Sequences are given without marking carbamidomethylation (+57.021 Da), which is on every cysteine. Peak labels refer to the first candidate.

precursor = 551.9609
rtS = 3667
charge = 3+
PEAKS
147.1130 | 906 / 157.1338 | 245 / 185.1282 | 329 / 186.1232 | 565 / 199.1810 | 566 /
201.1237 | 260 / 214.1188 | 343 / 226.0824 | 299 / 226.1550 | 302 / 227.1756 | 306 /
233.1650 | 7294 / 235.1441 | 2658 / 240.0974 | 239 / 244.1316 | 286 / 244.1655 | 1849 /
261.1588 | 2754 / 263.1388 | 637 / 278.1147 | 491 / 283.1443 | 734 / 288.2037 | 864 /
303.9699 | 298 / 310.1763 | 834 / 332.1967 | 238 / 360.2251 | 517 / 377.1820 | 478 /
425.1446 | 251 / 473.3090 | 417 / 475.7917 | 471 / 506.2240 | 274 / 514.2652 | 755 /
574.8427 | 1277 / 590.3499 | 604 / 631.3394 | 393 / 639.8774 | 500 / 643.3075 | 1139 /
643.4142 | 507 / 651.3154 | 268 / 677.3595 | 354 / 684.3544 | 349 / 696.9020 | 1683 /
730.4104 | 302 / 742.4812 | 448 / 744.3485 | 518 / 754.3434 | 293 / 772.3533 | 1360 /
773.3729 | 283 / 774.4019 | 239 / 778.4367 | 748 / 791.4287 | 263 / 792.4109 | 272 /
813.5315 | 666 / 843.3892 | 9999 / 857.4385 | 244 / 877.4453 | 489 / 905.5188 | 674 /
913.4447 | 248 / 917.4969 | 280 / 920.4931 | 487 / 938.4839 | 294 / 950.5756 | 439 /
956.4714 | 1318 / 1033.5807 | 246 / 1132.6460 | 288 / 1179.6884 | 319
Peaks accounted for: 147.1130 y1 | 199.1810 a2 | 226.1550 y2-18 | 227.1756 b2 | 244.1316 y4^2+ | 244.1655 y2 | 514.2652 y13^3+ | 684.3544 b6 | 744.3485 y6 | 857.4385 y7
Likeliest peptide: LLEQEALLEQQDPK - highly likely
Molecular formula: C72H120N18O26
Calculated monoisotopic mass: 1652.8621 Da
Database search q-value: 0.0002
Organism: Bos taurus
Residues whose order the peaks leave open: E3-A6, E9-Q10, Q11-D12

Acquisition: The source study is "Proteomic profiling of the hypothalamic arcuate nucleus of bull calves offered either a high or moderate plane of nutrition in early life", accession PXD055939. Species: Bos taurus. Conditions of this sample: material: hypothalamic arcuate nucleus. The protein sample was treated with trypsin for digestion. Mass spectrometer Q Exactive HF, fragmentation HCD.